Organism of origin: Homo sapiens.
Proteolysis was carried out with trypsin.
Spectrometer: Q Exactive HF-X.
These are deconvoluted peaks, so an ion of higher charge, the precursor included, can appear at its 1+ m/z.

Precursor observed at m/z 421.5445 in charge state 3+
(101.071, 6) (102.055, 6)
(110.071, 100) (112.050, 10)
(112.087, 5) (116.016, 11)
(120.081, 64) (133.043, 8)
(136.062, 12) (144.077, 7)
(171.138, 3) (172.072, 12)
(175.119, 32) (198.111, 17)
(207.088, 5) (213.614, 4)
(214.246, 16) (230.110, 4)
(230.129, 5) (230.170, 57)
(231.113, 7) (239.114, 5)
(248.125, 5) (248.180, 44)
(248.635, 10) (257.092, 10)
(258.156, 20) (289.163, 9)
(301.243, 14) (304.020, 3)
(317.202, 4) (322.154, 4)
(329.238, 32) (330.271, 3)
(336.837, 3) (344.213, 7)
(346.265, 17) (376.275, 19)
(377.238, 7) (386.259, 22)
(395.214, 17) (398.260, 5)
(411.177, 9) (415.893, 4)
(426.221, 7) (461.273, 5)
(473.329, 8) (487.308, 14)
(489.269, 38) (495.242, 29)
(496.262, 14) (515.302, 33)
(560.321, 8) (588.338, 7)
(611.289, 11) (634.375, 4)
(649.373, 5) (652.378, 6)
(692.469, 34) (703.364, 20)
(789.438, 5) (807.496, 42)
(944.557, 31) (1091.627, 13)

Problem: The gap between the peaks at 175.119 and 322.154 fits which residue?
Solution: Here the gap is 147.035, a match for methionine (M) with oxidation with its residue mass of 147.035.

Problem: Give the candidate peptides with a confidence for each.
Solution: [TMT6plex]-VC[Carbamidomethyl]VDTHM[Oxidation]R, 0.99

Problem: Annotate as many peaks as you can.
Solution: Imm-H (110.071) | Imm-R-NH3 (112.087) | Imm-C(cam) (133.043) | y1 (175.119) | y3-CH4SO++ (198.111) | y3++ (230.110) | cleaved tag (230.170) | y2-CH4SO (258.156) | a1 (301.243) | y2 (322.154) | b1 (329.238) | y3-CH4SO (395.214) | a2 (461.273) | b2 (489.269) | y4-CH4SO (496.262) | b3 (588.338) | y5-CH4SO (611.289) | b4 (703.364)

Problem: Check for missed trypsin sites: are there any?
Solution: No.